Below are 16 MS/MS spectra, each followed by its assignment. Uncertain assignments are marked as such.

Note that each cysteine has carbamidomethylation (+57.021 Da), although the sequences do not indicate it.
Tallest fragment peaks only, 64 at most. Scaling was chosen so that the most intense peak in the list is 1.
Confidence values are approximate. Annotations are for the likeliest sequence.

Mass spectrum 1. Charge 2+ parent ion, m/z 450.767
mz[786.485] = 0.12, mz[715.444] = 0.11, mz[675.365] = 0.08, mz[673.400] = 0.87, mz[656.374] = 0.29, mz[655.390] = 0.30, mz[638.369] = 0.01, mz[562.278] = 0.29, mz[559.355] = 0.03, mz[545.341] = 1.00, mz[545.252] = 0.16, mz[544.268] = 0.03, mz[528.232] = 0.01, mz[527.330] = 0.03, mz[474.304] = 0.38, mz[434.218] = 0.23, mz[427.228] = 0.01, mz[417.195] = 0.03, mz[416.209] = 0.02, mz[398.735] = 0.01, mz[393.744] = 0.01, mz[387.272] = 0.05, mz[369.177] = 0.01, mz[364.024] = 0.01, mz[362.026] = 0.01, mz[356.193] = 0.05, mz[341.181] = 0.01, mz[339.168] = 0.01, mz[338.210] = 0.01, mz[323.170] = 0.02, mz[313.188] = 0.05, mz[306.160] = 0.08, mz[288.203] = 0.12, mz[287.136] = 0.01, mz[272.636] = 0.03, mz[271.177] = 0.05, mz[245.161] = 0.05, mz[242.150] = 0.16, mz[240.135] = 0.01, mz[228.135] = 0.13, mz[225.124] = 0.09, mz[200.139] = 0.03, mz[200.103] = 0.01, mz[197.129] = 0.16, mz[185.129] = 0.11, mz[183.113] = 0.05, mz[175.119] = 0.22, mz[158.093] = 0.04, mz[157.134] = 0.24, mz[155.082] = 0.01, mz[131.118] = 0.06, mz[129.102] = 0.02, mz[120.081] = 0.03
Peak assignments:
mz,ion
175.119,y1 +R
288.203,y2 +L
387.272,y3 +V
474.304,y4 +S
545.341,y5 +A
673.400,y6 +Q
786.485,y7 +L
393.744,y7^2+
228.135,b2 +(carb)-AL
356.193,b3 +Q
427.228,b4 +A
158.093,y1-NH3
271.177,y2-NH3
527.330,y5-H2O
655.390,y6-H2O
656.374,y6-NH3
339.168,b3-NH3
200.139,a2
200.103,internal-QA
242.150,internal-LQ
287.136,internal-QAS
313.188,internal-LQA
Peptide matches:
#1 (carb)-ALQASVLR (85%)
PTMs: carbamylation on the N-terminus | Calculated mass: 899.5189 Da | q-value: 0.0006 | Neutral mass: 899.519 Da

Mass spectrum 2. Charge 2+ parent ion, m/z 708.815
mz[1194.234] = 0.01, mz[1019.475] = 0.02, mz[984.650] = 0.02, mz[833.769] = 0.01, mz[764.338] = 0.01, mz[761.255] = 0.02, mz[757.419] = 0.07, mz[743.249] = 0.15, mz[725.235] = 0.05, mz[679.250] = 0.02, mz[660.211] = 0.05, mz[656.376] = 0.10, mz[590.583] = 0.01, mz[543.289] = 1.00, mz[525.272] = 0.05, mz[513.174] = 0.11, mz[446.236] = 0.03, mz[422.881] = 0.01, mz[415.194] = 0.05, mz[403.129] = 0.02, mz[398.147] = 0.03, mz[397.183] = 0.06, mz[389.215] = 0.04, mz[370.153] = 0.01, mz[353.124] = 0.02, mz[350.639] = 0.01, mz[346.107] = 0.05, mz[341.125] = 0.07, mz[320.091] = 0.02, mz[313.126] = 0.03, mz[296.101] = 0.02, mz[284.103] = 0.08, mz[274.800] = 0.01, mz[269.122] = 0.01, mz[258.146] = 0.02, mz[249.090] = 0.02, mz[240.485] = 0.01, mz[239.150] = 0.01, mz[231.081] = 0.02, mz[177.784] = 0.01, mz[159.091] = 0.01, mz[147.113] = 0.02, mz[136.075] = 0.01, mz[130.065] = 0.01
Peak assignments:
mz,ion
147.113,y1 +K
389.215,y4 +GGQ
446.236,y5 +G
543.289,y6 +P
656.376,y7 +L
757.419,y8 +T
1019.475,y10 +DM(ox)
284.103,b2 +WN(-nh3)
341.125,b3 +G
398.147,b4 +G
513.174,b5 +D
660.211,b6 +M(ox)
761.255,b7 +T
258.146,y2-NH3
743.249,b7-H2O
313.126,a3
370.153,a4
231.081,internal-M(ox)T-H2O
249.090,internal-M(ox)T
320.091,internal-GDM(ox)
397.183,internal-PGGGQ
159.091,imm. W
Peptide matches:
#1 WN(-nh3)GGDM(ox)TLPGGGQK (70%)
Neutral mass: 1415.615 Da

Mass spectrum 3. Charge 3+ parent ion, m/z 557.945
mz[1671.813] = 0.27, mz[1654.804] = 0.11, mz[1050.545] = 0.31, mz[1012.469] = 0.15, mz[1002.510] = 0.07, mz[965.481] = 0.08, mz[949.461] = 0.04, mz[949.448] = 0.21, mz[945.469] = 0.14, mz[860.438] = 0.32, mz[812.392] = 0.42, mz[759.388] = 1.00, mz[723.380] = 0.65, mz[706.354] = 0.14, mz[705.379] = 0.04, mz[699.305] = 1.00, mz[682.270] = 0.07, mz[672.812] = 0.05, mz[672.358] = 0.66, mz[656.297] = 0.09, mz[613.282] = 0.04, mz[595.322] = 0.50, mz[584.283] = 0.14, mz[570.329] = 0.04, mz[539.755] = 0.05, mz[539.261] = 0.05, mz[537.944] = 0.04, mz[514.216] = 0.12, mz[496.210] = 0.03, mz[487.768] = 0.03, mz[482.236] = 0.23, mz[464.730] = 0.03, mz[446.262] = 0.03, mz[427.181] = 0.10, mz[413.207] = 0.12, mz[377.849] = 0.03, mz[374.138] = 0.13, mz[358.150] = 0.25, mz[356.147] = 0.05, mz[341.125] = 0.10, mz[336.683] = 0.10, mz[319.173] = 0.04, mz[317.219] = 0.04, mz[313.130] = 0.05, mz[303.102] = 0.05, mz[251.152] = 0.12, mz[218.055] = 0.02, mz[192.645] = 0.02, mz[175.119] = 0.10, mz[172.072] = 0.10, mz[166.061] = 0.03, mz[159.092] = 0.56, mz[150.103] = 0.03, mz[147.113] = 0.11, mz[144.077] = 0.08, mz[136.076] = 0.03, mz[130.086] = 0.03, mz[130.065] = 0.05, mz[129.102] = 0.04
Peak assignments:
mz,ion
175.119,y1 +R
319.173,y3 +SG
482.236,y4 +Y
595.322,y5 +L
723.380,y6 +Q
860.438,y7 +H
584.283,b5
699.305,b6 +D
812.392,b7 +I
949.448,b8 +H
539.261,b9^2+ +Q
706.354,y6-NH3
1671.813,parent
251.152,internal-IH
136.076,imm. Y
Peptide matches:
#1 (carb)-ATRPDDIHQLYSGR (80%)
Neutral mass: 1670.813 Da

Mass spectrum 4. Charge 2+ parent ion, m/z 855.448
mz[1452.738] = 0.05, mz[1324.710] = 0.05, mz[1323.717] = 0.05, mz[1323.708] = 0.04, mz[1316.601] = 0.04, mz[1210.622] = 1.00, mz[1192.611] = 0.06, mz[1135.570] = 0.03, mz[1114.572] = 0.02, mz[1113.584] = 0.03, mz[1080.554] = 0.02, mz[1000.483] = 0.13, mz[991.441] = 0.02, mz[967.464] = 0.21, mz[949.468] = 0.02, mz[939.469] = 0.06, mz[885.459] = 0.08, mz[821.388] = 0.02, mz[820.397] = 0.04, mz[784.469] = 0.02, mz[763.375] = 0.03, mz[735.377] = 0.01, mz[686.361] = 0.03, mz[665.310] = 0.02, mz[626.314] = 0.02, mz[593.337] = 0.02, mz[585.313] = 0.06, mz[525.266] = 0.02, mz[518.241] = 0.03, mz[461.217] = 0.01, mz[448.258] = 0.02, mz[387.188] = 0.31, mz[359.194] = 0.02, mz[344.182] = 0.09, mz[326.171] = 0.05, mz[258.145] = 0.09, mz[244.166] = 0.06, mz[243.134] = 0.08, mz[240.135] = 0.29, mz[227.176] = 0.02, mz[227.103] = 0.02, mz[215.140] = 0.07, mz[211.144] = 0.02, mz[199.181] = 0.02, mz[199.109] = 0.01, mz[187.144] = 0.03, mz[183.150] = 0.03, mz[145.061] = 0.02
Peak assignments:
mz,ion
244.166,y2 +PK
448.258,y4 +GF
585.313,y5 +H
686.361,y6 +T
885.459,y8 +AQ
1000.483,y9 +D
1210.622,y11 +PI
1323.708,y12 +L
1452.738,y13 +E
145.061,b1 +(carb)-T
258.145,b2 +I
387.188,b3 +E
1192.611,y11-H2O
240.135,b2-H2O
359.194,a3
183.150,internal-LP-CO
211.144,internal-LP
215.140,internal-IE-CO
243.134,internal-IE
326.171,internal-PID
525.266,internal-PIDAQ
626.314,internal-PIDAQT
1324.710,y12 M+1
Peptide matches:
#1 (carb)-TIELPIDAQTHGFPK (90%)
PTMs: carbamylation on the N-terminus | Calculated mass: 1708.8784 Da | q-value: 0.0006 | Neutral mass: 1708.881 Da

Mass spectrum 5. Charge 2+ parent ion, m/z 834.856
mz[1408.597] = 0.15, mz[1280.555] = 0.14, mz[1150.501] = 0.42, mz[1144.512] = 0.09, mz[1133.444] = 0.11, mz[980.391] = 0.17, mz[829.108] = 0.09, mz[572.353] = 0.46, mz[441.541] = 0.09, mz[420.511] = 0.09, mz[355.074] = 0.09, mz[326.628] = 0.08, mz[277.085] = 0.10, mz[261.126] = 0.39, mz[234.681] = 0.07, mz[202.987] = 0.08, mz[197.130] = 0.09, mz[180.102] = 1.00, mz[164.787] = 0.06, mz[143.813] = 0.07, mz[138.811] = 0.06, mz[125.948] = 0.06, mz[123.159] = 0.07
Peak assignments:
mz,ion
980.391,y8
1150.501,y10 +GL
1408.597,y12 +EE
261.126,b2 +LM(ox)
197.130,b2-CH4SO
Peptide matches:
#1 LM(ox)EEGLW(diox)DDANAEK (35%)
Neutral mass: 1667.697 Da

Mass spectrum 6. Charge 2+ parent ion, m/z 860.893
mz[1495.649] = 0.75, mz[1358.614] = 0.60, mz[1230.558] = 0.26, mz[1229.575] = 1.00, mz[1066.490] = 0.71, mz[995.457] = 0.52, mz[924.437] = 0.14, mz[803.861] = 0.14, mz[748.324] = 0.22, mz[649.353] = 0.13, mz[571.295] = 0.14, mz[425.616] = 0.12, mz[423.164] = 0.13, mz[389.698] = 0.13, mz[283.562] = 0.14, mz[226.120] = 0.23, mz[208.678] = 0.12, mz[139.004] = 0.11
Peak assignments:
mz,ion
924.437,y7
995.457,y8 +A
1066.490,y9 +A
1229.575,y10 +Y
1358.614,y11 +E
1495.649,y12 +H
748.324,y12^2+
226.120,b2 +PQ
803.861,y13-NH3^2+
Peptide matches:
#1 PQHEYAAEEAYWAR (90%)
PTMs: none | Calculated mass: 1719.7641 Da | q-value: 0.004 | Neutral mass: 1719.771 Da

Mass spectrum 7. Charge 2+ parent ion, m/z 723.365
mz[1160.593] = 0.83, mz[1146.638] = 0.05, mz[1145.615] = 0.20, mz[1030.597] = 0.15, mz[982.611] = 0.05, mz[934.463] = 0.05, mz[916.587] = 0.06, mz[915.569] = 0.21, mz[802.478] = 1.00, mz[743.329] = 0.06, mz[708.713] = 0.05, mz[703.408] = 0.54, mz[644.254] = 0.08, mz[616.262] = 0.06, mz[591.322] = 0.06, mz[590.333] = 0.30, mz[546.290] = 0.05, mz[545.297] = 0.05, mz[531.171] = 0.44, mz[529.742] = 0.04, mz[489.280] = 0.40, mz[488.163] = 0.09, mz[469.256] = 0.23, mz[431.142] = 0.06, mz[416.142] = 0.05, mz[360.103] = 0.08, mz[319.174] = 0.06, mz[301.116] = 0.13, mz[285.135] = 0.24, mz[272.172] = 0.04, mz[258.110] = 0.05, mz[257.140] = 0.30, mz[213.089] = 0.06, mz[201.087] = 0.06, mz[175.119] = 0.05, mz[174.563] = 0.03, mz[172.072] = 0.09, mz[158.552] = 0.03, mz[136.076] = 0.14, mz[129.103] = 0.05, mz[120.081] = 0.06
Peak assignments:
mz,ion
175.119,y1 +R
319.174,y3 +SG
489.280,y5 +GL
590.333,y6 +T
703.408,y7 +L
802.478,y8 +V
915.569,y9 +I
1030.597,y10 +D
1145.615,y11 +D
172.072,b2 +(carb)-GA
301.116,b3 +E
416.142,b4 +D
531.171,b5 +D
644.254,b6 +I
743.329,b7 +V
616.262,a6
201.087,internal-AE
360.103,internal-EDD
431.142,internal-AEDD
Peptide matches:
#1 (carb)-GAEDDIVLTGLSGR (90%)
PTMs: carbamylation on the N-terminus | Calculated mass: 1444.7158 Da | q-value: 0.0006 | Neutral mass: 1444.715 Da

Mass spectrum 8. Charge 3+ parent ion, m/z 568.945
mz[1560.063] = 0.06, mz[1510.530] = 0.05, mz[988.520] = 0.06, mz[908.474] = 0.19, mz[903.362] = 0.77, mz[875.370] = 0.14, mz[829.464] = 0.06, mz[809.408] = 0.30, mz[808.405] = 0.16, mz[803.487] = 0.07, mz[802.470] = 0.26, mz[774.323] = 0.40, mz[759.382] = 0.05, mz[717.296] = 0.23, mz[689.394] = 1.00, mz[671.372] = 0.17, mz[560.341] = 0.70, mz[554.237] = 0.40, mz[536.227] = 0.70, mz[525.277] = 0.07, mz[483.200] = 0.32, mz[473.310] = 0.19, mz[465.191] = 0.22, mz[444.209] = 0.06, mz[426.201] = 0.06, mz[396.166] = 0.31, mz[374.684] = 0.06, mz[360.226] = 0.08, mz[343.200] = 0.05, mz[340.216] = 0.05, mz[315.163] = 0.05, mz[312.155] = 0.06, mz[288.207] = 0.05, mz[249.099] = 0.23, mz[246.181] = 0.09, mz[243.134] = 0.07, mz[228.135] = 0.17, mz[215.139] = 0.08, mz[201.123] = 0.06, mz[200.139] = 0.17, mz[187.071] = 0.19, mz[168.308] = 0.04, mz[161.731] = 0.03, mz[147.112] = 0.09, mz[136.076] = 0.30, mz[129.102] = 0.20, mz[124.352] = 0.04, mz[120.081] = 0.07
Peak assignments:
mz,ion
147.112,y1 +K
246.181,y2 +V
360.226,y3 +N
473.310,y4 +I
560.341,y5 +S
689.394,y6 +E
802.470,y7 +I
988.520,y9 +GE
249.099,b2 +(pyro)-EH
396.166,b3 +F
483.200,b4 +S
554.237,b5 +A
717.296,b6 +Y
774.323,b7 +G
903.362,b8 +E
129.102,y1-H2O
343.200,y3-NH3
671.372,y6-H2O
465.191,b4-H2O
536.227,b5-H2O
875.370,a8
187.071,internal-GE
200.139,internal-IN-CO
201.123,internal-SI
215.139,internal-EI-CO
228.135,internal-IN
243.134,internal-EI
444.209,internal-ESIN
120.081,imm. F
136.076,imm. Y
Peptide matches:
#1 (pyro)-EHFSAYGEIESINVK (75%)
Neutral mass: 1703.813 Da

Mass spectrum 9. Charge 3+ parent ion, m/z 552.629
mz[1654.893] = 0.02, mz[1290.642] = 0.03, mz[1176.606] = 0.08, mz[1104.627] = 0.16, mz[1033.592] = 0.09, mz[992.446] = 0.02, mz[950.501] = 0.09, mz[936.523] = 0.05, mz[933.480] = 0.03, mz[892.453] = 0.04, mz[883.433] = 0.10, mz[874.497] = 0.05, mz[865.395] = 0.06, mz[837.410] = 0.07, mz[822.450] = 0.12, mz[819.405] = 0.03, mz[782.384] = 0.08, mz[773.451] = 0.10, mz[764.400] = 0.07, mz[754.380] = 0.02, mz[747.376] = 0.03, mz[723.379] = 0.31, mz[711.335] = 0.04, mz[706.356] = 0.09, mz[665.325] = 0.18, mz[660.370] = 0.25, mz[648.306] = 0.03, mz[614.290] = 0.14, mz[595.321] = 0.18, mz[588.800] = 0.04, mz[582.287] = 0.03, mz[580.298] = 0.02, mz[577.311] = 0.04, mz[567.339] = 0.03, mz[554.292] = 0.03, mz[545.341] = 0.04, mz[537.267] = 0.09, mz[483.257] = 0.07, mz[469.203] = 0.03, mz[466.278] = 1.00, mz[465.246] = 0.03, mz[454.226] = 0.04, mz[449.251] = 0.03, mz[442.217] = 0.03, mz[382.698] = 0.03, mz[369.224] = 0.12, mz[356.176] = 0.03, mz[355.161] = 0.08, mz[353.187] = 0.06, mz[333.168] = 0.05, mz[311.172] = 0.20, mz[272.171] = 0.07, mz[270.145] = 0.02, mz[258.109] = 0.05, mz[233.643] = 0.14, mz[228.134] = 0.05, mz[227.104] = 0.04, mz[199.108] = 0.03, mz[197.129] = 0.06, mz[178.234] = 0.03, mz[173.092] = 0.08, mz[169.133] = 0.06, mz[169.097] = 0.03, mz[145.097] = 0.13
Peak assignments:
mz,ion
545.341,y4
660.370,y5 +N(deam)
773.451,y6 +I
874.497,y7 +T
614.290,b5
711.335,b6 +P
356.176,b6^2+
782.384,b7 +A
883.433,b8 +T
442.217,b8^2+
754.380,a7
Peptide matches:
#1 DLRNDPATIN(deam)ELRK (80%)
Neutral mass: 1654.865 Da

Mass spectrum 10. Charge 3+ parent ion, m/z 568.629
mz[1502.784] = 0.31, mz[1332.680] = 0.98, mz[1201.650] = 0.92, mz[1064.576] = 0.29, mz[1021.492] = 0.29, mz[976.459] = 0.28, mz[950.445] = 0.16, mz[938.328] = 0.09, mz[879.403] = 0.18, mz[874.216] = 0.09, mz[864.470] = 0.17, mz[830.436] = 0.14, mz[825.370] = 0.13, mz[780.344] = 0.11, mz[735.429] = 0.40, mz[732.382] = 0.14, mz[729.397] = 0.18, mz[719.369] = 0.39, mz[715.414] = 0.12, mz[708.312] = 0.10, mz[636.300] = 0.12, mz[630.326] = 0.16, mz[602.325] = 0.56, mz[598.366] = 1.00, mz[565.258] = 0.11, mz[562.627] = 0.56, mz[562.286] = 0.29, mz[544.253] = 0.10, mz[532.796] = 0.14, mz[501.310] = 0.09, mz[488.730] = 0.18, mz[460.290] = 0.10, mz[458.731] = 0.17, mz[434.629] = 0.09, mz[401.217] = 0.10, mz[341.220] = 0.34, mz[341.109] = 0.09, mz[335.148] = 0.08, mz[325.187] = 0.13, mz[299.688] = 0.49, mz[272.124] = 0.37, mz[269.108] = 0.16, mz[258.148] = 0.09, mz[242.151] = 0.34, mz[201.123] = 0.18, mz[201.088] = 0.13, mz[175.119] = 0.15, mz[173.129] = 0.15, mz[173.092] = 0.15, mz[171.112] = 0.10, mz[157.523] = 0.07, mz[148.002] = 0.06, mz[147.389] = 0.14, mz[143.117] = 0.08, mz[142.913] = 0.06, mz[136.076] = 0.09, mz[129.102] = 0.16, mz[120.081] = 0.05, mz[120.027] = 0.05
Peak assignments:
mz,ion
175.119,y1 +R
501.310,y4 +NIV
598.366,y5 +P
299.688,y5^2+
735.429,y6 +H
864.470,y7 +E
1064.576,y9 +SI
532.796,y9^2+
1201.650,y10 +H
1332.680,y11 +M
1502.784,y13 +AV
201.088,b2 +EA
272.124,b3 +A
708.312,b7-H2O
950.445,b9-H2O
544.253,b10-H2O^2+
173.092,a2
562.286,parent-H2O^3+
562.627,parent-NH3^3+
143.117,internal-AV-CO
171.112,internal-AV
173.129,internal-SI-CO
201.123,internal-SI
242.151,internal-AAV
269.108,internal-MH
325.187,internal-PNI
Peptide matches:
#1 EAAVMHSIEHPNIVR with an M+1 precursor (99%)
PTMs: none | Calculated mass: 1701.8621 Da | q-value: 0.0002 | Neutral mass: 1702.865 Da (M+1 peak)

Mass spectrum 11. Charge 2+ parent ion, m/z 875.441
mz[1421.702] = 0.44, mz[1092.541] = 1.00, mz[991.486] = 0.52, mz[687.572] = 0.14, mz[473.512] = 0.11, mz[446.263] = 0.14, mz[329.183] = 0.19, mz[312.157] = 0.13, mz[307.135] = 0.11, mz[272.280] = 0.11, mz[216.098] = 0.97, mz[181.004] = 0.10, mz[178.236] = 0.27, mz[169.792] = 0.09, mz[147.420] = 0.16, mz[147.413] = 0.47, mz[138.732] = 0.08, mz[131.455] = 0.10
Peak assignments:
mz,ion
446.263,y4
1092.541,y10
1421.702,y13 +SEL
216.098,b2 +SQ
329.183,b3 +L
312.157,b3-NH3
Peptide matches:
#1 SQLSELTN(deam)TVTELGEK (80%)
Neutral mass: 1748.867 Da

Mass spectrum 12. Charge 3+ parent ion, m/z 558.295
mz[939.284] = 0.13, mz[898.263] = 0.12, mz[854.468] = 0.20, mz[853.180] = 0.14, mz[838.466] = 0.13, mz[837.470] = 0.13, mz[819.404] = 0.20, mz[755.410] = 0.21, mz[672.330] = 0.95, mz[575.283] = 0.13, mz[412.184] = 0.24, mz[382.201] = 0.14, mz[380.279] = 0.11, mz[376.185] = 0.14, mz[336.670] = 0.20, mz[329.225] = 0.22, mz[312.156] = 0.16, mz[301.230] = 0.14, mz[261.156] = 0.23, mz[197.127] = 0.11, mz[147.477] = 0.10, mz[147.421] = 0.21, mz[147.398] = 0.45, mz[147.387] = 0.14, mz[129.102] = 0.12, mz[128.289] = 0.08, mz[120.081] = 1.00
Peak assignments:
mz,ion
261.156,y2 +NK
376.185,y3 +N(deam)
575.283,y5 +AQ
672.330,y6 +P
336.670,y6^2+
819.404,y7 +F
755.410,b7
854.468,b8 +V
129.102,y1-H2O
197.127,internal-PV
412.184,internal-PAQN(deam)
120.081,imm. F
Peptide matches:
#1 VNTPPVFVFPAQN(deam)NK (85%)
PTMs: deamidation on N13 | Calculated mass: 1671.8621 Da | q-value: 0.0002 | Neutral mass: 1671.863 Da

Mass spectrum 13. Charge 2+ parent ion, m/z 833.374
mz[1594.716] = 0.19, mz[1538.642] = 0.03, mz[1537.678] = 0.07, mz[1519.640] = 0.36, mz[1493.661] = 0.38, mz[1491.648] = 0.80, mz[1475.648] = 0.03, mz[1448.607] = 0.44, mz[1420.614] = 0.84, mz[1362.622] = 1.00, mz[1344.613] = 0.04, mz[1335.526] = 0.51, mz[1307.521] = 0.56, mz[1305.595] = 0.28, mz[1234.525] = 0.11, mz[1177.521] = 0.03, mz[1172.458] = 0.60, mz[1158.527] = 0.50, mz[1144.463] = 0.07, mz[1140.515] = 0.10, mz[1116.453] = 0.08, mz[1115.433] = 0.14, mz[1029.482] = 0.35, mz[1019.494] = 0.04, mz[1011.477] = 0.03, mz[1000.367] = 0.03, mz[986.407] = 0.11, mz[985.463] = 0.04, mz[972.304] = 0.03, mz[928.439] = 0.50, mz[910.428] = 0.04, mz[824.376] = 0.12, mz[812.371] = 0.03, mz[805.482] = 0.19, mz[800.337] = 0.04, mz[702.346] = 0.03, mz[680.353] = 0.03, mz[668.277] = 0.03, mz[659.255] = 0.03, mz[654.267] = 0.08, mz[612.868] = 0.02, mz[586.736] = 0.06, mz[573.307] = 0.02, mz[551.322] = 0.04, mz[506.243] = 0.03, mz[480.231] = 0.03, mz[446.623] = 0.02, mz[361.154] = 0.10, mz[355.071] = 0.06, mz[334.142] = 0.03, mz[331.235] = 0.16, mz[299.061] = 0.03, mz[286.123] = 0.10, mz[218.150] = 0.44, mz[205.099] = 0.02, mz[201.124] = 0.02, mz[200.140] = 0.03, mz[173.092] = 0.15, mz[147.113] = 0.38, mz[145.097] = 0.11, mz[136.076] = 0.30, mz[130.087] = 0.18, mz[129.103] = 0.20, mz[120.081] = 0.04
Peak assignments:
mz,ion
147.113,y1 +K
218.150,y2 +A
331.235,y3 +L
551.322,y5 +GY
680.353,y6 +E
928.439,y8 +PE(na)
1029.482,y9 +T
1158.527,y10 +E
1305.595,y11 +F
1362.622,y12 +G
1493.661,y13 +M
1594.716,y14 +T
173.092,b2 +AT
361.154,b4 +MG
1115.433,b10
1172.458,b11 +G
1335.526,b12 +Y
1448.607,b13 +L
1519.640,b14 +A
129.103,y1-H2O
130.087,y1-NH3
200.140,y2-H2O
201.124,y2-NH3
910.428,y8-H2O
1011.477,y9-H2O
506.243,y9-H2O^2+
1140.515,y10-H2O
1344.613,y12-H2O
1475.648,y13-H2O
286.123,b3-H2O
145.097,a2
1144.463,a11
1307.521,a12
1420.614,a13
1491.648,a14
824.376,parent-H2O^2+
205.099,internal-GF
334.142,internal-GFE
120.081,imm. F
136.076,imm. Y
Peptide matches:
#1 ATMGFETPEEGYLAK plus a sodium ion in place of a proton (+21.982 Da), site not determined (90%)
Neutral mass: 1664.733 Da

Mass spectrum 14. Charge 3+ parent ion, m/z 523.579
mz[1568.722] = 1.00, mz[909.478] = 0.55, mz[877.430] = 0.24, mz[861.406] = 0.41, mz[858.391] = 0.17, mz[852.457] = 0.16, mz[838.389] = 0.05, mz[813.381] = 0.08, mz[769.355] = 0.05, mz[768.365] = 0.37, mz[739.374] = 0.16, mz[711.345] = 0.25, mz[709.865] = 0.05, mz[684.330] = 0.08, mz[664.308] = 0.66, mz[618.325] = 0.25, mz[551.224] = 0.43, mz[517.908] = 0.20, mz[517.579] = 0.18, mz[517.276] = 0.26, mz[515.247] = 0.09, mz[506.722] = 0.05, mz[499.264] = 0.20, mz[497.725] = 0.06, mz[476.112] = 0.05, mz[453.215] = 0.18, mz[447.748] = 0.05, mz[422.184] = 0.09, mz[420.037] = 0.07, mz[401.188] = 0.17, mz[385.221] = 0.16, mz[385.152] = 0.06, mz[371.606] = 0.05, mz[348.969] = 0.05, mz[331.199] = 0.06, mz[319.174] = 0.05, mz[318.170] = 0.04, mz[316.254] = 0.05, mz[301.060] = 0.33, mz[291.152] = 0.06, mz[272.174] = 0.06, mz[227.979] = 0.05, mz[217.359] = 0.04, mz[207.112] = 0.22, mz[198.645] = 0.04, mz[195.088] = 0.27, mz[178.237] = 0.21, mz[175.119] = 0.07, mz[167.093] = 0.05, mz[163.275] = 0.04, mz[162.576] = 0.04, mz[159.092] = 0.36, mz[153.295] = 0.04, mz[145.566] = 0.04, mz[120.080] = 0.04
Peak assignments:
mz,ion
175.119,y1 +R
422.184,y3 +SC
551.224,y4 +E
664.308,y5 +I
401.188,y6^2+ +H
858.391,y7 +G
385.221,b3 +RLD
499.264,b4 +N
711.345,b6 +PN(deam)
768.365,b7 +G
453.215,b8^2+ +H
517.579,parent-H2O^3+
517.908,parent-NH3^3+
1568.722,parent
Peptide matches:
#1 RLDNPN(deam)GHIESCR (98%)
PTMs: deamidation on N6 | Calculated mass: 1567.7161 Da | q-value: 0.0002 | Neutral mass: 1567.715 Da

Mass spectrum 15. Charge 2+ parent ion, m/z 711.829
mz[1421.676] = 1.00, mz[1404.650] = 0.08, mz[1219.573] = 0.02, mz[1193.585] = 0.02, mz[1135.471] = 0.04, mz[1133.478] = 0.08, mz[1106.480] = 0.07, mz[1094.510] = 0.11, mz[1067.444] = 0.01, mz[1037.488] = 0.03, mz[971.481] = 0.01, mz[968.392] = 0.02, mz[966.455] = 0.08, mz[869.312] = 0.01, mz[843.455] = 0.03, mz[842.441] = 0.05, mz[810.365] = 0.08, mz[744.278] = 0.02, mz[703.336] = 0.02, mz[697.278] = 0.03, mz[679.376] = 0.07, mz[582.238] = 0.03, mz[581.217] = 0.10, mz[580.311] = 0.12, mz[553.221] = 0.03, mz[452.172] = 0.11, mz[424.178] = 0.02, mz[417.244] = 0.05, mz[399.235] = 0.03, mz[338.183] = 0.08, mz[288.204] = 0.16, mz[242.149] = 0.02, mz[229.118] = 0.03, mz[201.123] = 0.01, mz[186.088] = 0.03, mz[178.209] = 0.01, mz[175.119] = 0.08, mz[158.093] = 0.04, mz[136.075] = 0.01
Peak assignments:
mz,ion
175.119,y1 +R
288.204,y2 +L
417.244,y3 +E
580.311,y4 +Y
679.376,y5 +V
842.441,y6 +Y
971.481,y7 +E
186.088,b2 +NA
452.172,b4 +LE(al)
581.217,b5 +E
744.278,b6 +Y
399.235,y3-H2O
1106.480,y8-H2O
1219.573,y9-H2O
158.093,a2
424.178,a4
553.221,a5
136.075,imm. Y
Peptide matches:
#1 NALEEYVYELR + an aluminium ion in place of three protons (+23.958 Da) (site open) (90%)
Neutral mass: 1421.643 Da

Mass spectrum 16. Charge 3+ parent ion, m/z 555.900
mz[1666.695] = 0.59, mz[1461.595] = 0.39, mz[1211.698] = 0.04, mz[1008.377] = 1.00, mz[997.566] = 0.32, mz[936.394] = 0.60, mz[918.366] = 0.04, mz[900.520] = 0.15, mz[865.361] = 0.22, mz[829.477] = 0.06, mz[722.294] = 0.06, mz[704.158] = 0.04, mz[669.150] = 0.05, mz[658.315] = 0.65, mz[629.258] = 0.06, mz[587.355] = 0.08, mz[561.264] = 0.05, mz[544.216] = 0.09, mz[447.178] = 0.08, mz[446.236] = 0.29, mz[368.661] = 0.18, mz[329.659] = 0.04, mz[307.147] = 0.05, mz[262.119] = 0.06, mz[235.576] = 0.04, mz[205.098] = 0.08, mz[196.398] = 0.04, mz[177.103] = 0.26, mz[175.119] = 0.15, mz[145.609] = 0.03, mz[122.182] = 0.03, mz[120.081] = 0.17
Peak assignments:
mz,ion
175.119,y1 +R
446.236,y4 +AAE
561.264,y5 +D
658.315,y6 +P
329.659,y6^2+
629.258,y11^2+
1461.595,y13 +GF
205.098,b2 +GF
262.119,b3 +G
1008.377,b9
722.294,y13-H2O^2+
177.103,a2
120.081,imm. F
Peptide matches:
#1 GFGFVAFEDPDAAER, carrying a calcium ion in place of two protons (+37.947 Da) at an undetermined site (90%)
Neutral mass: 1664.678 Da

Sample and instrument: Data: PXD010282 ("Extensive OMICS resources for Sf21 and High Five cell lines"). The study covers Spodoptera frugiperda and Trichoplusia ni. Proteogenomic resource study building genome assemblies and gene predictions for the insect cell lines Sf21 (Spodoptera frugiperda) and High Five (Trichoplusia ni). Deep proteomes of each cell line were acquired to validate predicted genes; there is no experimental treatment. Digested with trypsin. Processing: isotope clusters collapsed and converted to charge 1; other peaks left as measured.